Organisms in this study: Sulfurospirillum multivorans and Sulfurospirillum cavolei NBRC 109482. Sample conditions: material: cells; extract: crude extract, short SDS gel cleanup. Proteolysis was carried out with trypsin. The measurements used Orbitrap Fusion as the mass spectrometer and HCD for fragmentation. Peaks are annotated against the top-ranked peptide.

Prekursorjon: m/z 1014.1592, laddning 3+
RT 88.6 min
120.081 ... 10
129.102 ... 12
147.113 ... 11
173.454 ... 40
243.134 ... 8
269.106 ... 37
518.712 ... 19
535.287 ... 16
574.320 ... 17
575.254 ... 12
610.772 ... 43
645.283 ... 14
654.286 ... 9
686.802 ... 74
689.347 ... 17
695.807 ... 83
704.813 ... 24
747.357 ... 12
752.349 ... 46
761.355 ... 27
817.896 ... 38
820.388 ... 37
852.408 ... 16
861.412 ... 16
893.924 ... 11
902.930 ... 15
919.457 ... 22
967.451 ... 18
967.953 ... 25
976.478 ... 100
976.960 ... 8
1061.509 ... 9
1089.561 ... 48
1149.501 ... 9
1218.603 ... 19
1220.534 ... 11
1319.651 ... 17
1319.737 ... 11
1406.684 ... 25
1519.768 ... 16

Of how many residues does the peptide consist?
Its length is 28 residues.

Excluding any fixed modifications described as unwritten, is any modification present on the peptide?
No, there is none to report.

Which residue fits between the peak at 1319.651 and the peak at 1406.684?
A gap of 87.033 fits serine (S), residue mass 87.032.

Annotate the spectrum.
ion	m/z
y1-18	129.10
y1	147.11
internal EI	243.13
b2	269.11
b9(2+)	518.71
y5	574.32
b10(2+)	575.25
b11(2+)	610.77
b12-18(2+)	645.28
b12(2+)	654.29
y6	689.35
b13-18(2+)	695.81
b13(2+)	704.81
b14-18(2+)	752.35
b14(2+)	761.36
b15(2+)	817.90
y7	820.39
b16-18(2+)	852.41
b16(2+)	861.41
b17-18(2+)	902.93
y8	919.46
b18-18(2+)	967.45
b18-18(2+) iso1	967.95
y9	976.48
b20(2+)	1061.51
y10	1089.56
b10	1149.50
y11	1218.60
b11	1220.53
y12	1319.65
y13	1406.68
y14	1519.77

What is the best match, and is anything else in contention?
#1 MHSLDEAHDIASTILSTEIGVMDNEALK (99%)

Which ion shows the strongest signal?
The ion observed at m/z 976.478 is y9. It represents the last 9 residues (GVMDNEALK), charge 1+.

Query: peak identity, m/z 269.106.
The peak at m/z 269.106 is the ion b2, which here means the first 2 residues (MH), charge 1+.

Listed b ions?
b2, b9, b10, b11, b12, b13, b14, b15, b16 and b20.

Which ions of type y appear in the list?
y1, y5, y6, y7, y8, y9, y10, y11, y12, y13 and y14.